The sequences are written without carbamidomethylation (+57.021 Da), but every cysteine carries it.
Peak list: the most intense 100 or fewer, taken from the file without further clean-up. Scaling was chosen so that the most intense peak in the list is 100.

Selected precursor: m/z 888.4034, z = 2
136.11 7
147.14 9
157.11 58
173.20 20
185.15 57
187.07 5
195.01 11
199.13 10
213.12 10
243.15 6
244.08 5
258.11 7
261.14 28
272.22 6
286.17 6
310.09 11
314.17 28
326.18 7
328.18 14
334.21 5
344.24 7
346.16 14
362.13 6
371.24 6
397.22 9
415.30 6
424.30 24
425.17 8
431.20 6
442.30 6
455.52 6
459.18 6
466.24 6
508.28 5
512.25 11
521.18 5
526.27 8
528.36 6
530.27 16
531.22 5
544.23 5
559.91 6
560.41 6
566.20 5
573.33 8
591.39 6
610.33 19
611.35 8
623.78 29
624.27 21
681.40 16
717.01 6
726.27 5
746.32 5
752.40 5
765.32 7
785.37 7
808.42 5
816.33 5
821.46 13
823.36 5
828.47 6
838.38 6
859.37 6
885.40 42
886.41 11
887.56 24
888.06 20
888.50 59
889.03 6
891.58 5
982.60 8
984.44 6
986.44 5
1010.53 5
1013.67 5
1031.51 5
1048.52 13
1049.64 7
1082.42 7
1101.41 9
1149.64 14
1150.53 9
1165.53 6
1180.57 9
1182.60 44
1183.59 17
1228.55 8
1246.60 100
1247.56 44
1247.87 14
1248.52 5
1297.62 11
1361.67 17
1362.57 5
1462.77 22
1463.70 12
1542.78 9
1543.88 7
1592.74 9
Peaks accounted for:
136.11  immonium Y
147.14  y1
157.11  a2
185.15  b2
243.15  y2-H2O
261.14  y2
286.17  a3
314.17  b3
397.22  b4-H2O
415.30  b4
424.30  y3
425.17  y3 isotope
512.25  b5-H2O
530.27  b5
531.22  b5 isotope
610.33  y4
611.35  y4 isotope
623.78  y10++
681.40  y5
828.47  y6
885.40  y7
886.41  y7 isotope
891.58  b8
1031.51  y8-NH3
1048.52  y8
1049.64  y8 isotope
1149.64  y9
1150.53  y9 isotope
1228.55  y10-H2O
1246.60  y10
1247.56  y10 isotope
1361.67  y11
1362.57  y11 isotope
1462.77  y12
1463.70  y12 isotope
Peptide: AIETDPTYGM(+15.99)AWYNK
Reliability: high
Competing matches: nothing close
Theoretical neutral mass: 1774.7872 Da
Bonds covered: 13 of 14
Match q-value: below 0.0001
Protein: Tetratricopeptide TPR_2 repeat protein (Nmar_0681, A9A488)
Protein positions: 130-144
Residues whose order the peaks leave open: A1-I2

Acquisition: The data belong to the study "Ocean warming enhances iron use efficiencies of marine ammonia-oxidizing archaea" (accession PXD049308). The biological material was derived from Nitrosopumilus maritimus SCM1. Recorded for this sample: strain: SCM1; material: whole cells; medium: trace metal clean medium with 1 mM ammonia. The sample was digested using trypsin. The instrument was Orbitrap Fusion. Fragment tolerance: 0.5 m/z.